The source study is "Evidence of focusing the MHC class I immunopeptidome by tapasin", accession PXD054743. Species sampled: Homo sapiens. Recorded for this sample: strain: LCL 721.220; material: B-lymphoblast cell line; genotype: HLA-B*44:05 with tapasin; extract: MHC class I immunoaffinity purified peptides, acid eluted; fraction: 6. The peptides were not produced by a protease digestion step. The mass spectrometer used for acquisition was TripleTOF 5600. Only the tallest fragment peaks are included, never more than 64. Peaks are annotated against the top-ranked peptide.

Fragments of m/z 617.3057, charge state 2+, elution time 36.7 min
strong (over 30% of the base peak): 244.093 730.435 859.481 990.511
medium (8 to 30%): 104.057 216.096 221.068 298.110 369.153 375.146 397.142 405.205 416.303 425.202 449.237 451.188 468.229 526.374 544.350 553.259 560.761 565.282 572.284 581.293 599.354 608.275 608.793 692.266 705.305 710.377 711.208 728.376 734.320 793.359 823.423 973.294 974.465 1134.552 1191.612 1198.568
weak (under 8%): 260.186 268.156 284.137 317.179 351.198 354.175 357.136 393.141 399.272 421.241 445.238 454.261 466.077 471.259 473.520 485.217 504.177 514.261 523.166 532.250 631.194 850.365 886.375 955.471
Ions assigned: 990.511 is y7 | 730.435 is y5 | 244.093 is b2 | 859.481 is y6 | 608.793 is parent-NH3(2+) | 544.350 is y4 | 416.303 is y3 | 216.096 is a2 | 504.177 is b4 | 421.241 is y6-H2O(2+) | 399.272 is y3-NH3
Best hit: NEMEWQRKL
Assignment confidence: almost certain, 99%
Runners-up: n/a
PTMs: none; Error: -0.3 ppm; Explained intensity: 37%; Protein match: Inositol 1,4,5-trisphosphate-gated calcium channel ITPR3 (ITPR3, Q14573); Organism: Homo sapiens; Residues whose order the peaks leave open: N1-E2, R7-L9